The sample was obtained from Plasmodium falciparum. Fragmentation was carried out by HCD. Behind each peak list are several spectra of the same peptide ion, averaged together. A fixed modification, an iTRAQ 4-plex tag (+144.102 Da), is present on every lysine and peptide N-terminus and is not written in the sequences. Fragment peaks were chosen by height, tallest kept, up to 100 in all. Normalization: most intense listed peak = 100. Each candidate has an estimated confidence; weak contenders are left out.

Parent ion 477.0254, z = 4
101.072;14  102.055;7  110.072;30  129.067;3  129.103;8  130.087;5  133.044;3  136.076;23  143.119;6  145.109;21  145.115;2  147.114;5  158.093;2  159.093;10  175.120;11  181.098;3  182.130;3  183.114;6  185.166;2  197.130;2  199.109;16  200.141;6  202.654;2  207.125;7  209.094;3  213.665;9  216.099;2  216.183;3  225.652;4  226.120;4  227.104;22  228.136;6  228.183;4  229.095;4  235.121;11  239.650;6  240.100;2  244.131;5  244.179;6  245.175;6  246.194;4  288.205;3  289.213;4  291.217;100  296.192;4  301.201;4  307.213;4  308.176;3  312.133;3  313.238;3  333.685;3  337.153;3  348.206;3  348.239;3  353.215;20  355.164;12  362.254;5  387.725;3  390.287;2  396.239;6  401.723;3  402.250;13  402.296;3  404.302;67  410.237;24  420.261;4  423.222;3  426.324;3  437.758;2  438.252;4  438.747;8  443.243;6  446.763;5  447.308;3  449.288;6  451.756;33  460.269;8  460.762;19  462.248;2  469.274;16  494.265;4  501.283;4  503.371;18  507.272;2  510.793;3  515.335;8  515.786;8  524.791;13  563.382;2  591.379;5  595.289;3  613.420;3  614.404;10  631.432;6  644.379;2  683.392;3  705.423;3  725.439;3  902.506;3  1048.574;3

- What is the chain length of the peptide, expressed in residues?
  Length: 14 residues.

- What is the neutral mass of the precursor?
  Neutral mass: 1904.072 Da; formula: (m/z − 1.00728) × 4.

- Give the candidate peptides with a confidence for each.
  VPHLNNTQPEQVLK
Confidence: high

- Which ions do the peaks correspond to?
  291.217 y1 +K | 404.302 y2 +L | 202.654 y2^2 | 503.371 y3 +V | 631.432 y4 +Q | 244.179 b1 +V | 239.650 b3^2 +PH | 591.379 b4 +L | 296.192 b4^2 | 705.423 b5 +N | 353.215 b5^2 | 410.237 b6^2 +N | 460.762 b7^2 +T | 1048.574 b8 +Q | 524.791 b8^2 | 613.420 y4-H2O | 614.404 y4-NH3 | 420.261 y6-H2O^2 | 401.723 b6-NH3^2 | 902.506 b7-H2O | 451.756 b7-H2O^2 | 515.786 b8-H2O^2 | 216.183 a1 | 313.238 a2 | 563.382 a4 | 199.109 internal-PE-CO | 200.141 internal-LN-CO | 207.125 internal-PH-CO | 209.094 internal-PE-H2O | 216.099 internal-NT | 226.120 internal-QP | 227.104 internal-PE | 228.136 internal-LN | 229.095 internal-NN | 235.121 internal-PH | 337.153 internal-QPE-H2O | 348.206 internal-PHL | 355.164 internal-QPE | 462.248 internal-PHLN | 101.072 immonium Q | 102.055 immonium E | 110.072 immonium H | 145.109 cleaved tag

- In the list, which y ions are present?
  y1, y2, y3 and y4.

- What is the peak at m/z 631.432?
  The peak at m/z 631.432 comes from y4, that is, the last 4 residues (QVLK), charge 1+.

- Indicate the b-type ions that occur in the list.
  b1, b3, b4, b5, b6, b7 and b8.